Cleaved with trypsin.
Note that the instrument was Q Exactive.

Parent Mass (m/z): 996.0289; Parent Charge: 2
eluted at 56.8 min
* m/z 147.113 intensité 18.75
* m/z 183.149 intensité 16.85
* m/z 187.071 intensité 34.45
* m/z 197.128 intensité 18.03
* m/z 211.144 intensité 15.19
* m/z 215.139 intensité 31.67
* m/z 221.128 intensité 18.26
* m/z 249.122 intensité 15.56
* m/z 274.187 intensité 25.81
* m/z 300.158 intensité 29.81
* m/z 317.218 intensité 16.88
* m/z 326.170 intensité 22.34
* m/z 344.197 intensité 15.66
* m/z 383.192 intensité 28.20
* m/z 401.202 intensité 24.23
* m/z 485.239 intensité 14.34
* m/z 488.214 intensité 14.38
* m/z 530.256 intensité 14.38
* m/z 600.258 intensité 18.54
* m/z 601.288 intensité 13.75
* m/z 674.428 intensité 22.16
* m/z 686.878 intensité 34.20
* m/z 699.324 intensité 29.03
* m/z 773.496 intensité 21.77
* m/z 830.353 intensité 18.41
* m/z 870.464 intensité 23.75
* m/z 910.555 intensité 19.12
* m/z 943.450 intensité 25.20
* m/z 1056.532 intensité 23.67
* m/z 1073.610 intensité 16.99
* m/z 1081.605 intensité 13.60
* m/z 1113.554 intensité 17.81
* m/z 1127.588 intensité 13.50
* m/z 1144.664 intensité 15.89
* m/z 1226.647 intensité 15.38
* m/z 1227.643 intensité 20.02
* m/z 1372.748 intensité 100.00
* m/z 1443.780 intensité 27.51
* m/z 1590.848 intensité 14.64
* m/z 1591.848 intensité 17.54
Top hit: no peptide assigned